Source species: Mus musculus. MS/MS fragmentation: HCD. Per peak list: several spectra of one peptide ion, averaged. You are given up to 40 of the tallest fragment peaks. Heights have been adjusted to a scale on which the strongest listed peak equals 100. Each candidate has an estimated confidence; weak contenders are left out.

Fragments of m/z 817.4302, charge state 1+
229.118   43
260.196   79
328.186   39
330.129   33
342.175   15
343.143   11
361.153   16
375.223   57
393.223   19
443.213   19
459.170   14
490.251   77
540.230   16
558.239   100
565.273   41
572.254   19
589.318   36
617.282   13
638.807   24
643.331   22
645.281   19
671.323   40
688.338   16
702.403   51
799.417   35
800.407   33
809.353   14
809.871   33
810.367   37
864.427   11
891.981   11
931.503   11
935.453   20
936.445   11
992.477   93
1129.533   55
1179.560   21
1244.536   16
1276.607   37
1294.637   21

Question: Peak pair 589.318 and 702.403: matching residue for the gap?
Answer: The two peaks differ by 113.085; this matches leucine or isoleucine (L/I), residue mass 113.084.

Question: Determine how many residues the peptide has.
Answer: Number of residues: 7.

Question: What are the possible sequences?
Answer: DLVDDLK
ID confidence: 0.99

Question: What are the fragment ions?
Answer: 229.118 b2, 260.196 y2, 328.186 b3, 330.129 int VDD, 375.223 y3, 443.213 b4, 490.251 y4, 540.230 b5-H2O, 558.239 b5, 589.318 y5, 643.331 a6, 671.323 b6, 702.403 y6, 799.417 precursor-H2O, 800.407 precursor-NH3

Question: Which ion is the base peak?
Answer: m/z 558.239 is b5: the first 5 residues (DLVDD), charge 1+.

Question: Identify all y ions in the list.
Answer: y2, y3, y4, y5 and y6.

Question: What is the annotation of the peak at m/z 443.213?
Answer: At m/z 443.213: b4, corresponding to the first 4 residues (DLVD), charge 1+.

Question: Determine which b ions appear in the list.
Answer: b2, b3, b4, b5 and b6.